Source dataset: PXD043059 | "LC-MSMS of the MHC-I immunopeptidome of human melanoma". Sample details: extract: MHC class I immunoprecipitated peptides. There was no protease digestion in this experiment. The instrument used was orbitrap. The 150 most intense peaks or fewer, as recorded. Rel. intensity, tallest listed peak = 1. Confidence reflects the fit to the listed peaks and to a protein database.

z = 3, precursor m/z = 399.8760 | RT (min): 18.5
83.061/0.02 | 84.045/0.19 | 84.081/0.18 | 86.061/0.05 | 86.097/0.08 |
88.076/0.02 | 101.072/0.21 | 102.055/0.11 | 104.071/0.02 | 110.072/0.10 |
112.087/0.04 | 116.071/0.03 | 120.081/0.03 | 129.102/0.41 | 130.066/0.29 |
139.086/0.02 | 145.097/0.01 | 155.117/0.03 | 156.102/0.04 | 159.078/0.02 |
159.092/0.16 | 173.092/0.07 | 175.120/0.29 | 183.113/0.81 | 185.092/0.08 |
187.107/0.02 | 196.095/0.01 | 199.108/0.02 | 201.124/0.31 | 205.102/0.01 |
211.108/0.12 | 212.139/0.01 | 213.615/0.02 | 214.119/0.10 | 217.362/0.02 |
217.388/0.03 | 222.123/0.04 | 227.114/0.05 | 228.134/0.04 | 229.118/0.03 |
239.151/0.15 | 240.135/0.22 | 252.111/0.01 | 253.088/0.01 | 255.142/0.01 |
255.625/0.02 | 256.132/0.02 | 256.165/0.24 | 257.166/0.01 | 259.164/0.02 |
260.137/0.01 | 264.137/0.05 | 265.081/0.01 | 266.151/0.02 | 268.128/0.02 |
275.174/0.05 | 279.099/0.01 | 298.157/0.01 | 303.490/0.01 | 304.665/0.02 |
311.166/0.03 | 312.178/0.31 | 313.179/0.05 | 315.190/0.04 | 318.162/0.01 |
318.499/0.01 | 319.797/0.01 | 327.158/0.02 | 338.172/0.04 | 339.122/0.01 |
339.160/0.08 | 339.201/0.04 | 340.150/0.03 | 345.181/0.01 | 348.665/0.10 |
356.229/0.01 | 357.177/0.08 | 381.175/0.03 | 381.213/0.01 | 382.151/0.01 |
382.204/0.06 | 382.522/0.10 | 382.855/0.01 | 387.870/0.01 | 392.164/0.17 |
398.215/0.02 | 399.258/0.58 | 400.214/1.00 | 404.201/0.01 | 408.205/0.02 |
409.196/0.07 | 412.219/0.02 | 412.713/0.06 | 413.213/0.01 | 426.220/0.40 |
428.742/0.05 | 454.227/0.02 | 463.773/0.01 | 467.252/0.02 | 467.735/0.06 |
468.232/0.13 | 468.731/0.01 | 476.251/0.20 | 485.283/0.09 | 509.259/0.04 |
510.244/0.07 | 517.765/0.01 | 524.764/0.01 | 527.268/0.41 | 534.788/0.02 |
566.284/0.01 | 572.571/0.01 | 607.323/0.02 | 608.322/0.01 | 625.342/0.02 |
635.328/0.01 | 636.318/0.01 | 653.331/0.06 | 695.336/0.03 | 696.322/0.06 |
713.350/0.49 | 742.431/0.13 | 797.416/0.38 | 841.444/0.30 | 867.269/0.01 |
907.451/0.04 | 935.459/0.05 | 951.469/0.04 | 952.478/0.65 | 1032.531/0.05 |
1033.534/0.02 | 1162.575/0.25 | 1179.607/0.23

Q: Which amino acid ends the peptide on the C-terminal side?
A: R, that is, arginine.

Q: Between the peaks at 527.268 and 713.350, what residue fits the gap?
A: With a residue mass of 186.079, tryptophan (W) matches the gap of 186.082.

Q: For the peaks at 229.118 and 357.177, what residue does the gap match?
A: Between the peaks lies a gap of 128.059, matching glutamine (Q), for which the residue mass is 128.059.

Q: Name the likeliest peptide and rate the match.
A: EVQKWTNHR (99%)

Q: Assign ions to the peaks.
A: immonium E-H2O (84.045) | immonium K-NH3 (84.081) | immonium Q (101.072) | a(1) (102.055) | immonium H (110.072) | immonium R-NH3 (112.087) | immonium W (159.092) | y(1) (175.120) | a(2) (201.124) | y(3)-NH3++ (205.102) | b(2)-H2O (211.108) | y(3)++ (213.615) | internal VQ (228.134) | b(2) (229.118) | internal NH (252.111) | y(4)-NH3++ (255.625) | y(4)++ (264.137) | y(2) (312.178) | y(2) isotope (313.179) | b(3)-NH3 (340.150) | y(5)-NH3++ (348.665) | internal VQK (356.229) | b(3) (357.177) | y(3)-NH3 (409.196) | y(6)-H2O++ (412.219) | y(6)-NH3++ (412.713) | y(6)-NH3++ isotope (413.213) | y(3) (426.220) | y(7)-H2O++ (476.251) | y(4)-H2O (509.259) | y(4)-NH3 (510.244) | y(4) (527.268) | y(8)++ (534.788) | y(5)-H2O (695.336) | y(5)-NH3 (696.322) | y(5) (713.350) | y(6) (841.444) | y(7)-NH3 (952.478)

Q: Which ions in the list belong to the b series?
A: b2 and b3.

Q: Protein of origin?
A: Liprin-beta-1 (PPFIBP1, Q86W92), residues 803 to 811.

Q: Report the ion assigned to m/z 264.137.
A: Peak m/z 264.137 -> y(4)++: the last 4 residues (TNHR), charge 2+.